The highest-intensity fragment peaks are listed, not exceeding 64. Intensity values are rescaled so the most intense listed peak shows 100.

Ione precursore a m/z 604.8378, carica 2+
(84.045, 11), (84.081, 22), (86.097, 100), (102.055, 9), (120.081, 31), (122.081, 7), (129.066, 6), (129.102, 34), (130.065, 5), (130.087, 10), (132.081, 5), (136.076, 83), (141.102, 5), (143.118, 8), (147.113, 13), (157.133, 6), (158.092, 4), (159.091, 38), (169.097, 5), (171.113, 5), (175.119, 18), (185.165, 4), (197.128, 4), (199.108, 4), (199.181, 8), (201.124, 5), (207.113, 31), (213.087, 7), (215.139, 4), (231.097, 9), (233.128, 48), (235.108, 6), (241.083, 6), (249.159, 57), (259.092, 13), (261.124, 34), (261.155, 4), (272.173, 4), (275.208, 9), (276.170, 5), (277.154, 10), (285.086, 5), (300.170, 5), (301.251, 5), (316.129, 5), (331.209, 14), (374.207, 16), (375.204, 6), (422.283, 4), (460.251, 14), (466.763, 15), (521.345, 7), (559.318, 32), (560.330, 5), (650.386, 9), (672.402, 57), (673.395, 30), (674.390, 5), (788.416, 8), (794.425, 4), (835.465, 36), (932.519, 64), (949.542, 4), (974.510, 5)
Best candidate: YLPYLVEGVR (99%)
Modified residues: none | Chemical formula: C58H89N13O15 | Monoisotopic mass: 1207.6601 Da | Precursor mass error: +0.8 ppm | Backbone bonds with an ion: 7 of 9 | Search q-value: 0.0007 | Observed mass: 1207.661 Da | Residues the ladder does not order: Y1-L2, G8-V9
Ion assignments: 86.097 [L/I immonium]; 136.076 [Y immonium]; 932.519 [y8]; 249.159 [a2]; 672.402 [y6]; 233.128 [internal PY-CO]; 835.465 [y7]; 261.124 [internal PY]; 559.318 [y5]; 175.119 [y1]; 374.207 [b3]; 466.763 [y8++]; 331.209 [y3]; 460.251 [y4]; 84.045 [E-H2O immonium]; 277.154 [b2]; 102.055 [E immonium]; 158.092 [y1-NH3]

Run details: The sample: method: Q Exactive HF. The enzyme used for digestion was trypsin. The method of fragmentation was HCD.